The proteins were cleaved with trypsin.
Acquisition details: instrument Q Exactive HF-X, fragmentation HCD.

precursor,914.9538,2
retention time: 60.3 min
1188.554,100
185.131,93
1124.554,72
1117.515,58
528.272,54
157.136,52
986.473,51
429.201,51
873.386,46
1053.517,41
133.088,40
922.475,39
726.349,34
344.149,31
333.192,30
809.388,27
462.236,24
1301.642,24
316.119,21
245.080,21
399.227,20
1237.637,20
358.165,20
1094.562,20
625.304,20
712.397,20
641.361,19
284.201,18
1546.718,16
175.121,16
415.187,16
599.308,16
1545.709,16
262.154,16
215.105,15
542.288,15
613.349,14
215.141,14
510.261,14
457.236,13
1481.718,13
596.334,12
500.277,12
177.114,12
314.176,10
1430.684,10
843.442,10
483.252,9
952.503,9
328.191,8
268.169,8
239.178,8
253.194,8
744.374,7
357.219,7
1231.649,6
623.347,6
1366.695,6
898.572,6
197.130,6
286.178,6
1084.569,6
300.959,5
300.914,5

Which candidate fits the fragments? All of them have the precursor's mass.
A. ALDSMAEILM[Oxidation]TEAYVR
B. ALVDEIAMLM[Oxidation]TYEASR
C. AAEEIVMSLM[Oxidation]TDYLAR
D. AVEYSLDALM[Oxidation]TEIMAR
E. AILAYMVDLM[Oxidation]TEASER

It's B: ALVDEIAMLM[Oxidation]TYEASR. Match counts for b and y ions: 2 for A, 20 for B, 2 for C, 2 for D and 3 for E.

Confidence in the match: 0.99
Explained peaks:
  175.12 y1
  262.15 y2
  333.19 y3
  462.24 y4
  625.30 y5
  726.35 y6
  873.39 y7
  986.47 y8
  1117.52 y9
  1188.55 y10
  1301.64 y11
  1430.68 y12
  1545.71 y13
  185.13 b2
  284.20 b3
  399.23 b4
  528.27 b5
  641.36 b6
  712.40 b7
  843.44 b8
  809.39 y7-CH4SO
  922.48 y8-CH4SO
  1053.52 y9-CH4SO
  1124.55 y10-CH4SO
  1237.64 y11-CH4SO
  1481.72 y13-CH4SO
  510.26 b5-H2O
  623.35 b6-H2O
  157.14 a2
  500.28 a5
  215.11 int(VD)
  245.08 int(DE)
  314.18 int(EIA)
  328.19 int(LVD)
  344.15 int(VDE)
  358.17 int(DEI)
  429.20 int(DEIA)
  457.24 int(LVDE)
  1546.72 y13 iso1